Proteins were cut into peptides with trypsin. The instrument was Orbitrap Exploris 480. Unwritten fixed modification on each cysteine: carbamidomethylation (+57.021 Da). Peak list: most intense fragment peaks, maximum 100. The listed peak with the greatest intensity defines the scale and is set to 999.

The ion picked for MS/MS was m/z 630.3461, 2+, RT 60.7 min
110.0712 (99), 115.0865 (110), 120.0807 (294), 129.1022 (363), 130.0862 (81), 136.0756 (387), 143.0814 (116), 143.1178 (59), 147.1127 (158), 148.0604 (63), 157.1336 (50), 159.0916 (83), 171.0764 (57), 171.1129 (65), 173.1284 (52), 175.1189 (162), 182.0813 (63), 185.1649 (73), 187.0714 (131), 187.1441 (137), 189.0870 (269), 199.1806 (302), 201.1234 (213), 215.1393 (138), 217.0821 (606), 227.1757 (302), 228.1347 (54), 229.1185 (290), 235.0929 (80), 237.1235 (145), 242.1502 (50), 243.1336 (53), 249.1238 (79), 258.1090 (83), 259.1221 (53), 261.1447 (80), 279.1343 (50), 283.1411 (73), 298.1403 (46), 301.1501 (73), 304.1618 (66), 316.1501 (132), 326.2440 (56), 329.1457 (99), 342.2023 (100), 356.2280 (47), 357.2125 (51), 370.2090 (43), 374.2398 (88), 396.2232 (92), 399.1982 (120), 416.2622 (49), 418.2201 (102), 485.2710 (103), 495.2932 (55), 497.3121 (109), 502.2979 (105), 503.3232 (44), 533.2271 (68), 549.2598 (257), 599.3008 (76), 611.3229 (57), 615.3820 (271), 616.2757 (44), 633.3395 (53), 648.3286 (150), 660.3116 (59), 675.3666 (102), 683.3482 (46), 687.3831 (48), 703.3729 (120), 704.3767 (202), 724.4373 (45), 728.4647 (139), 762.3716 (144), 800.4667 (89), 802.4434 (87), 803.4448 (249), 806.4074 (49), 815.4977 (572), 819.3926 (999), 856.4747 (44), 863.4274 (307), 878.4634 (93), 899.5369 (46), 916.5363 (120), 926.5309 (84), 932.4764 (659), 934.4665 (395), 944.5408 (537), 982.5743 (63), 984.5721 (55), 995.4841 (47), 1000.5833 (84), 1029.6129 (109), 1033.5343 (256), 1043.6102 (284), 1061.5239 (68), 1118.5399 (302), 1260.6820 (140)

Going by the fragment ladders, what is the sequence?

The precursor's neutral mass is 1258.678 Da, given m/z 630.3461 and charge 2+.

y series from the C-terminal end, starting value H2O + H+ (19.018):
y1 147.1127: +128.0949 = K
y3 374.2398: +227.1271 = a gap (could be A + R, or L/I + N, or Q + V, in either order)
y4 502.2979: +128.0581 = Q
y5 615.3820: +113.0841 = L/I
y6 728.4647: +113.0827 = L/I
y7 815.4977: +87.0330 = S
y8 944.5408: +129.0431 = E
y9 1043.6102: +99.0694 = V
Gap between the last y ion and the whole peptide (MH+): 216.07 = a gap (could be D + T, or E + S, in either order)

Stepping through the b ions from the N-terminus, beginning from a proton (1.007):
b2 217.0821: +216.0748 = a gap (could be D + T, or E + S, in either order)
b3 316.1501: +99.0680 = V

Reading, N- to C-terminus: (216.0748 Da)VESLLQ(227.1271 Da)K (unresolved stretches are given as masses). Leu and Ile weigh the same, so both are written L.

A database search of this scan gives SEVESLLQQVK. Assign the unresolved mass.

- SE: calculated 216.075, observed 216.0748
- QV: calculated 227.127, observed 227.1271
Calculated mass 1258.677 Da; observed 1258.678 Da.

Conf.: firm, 99%
Interpreted peaks: {"129.1022": "y1-H2O", "130.0862": "y1-NH3", "147.1127": "y1", "189.0870": "a2", "217.0821": "b2", "298.1403": "b3-H2O", "316.1501": "b3", "356.2280": "y3-H2O", "357.2125": "y3-NH3", "370.2090": "internal LQQ", "374.2398": "y3", "485.2710": "y4-NH3", "502.2979": "y4", "615.3820": "y5", "728.4647": "y6", "815.4977": "y7", "926.5309": "y8-H2O", "944.5408": "y8", "1043.6102": "y9"}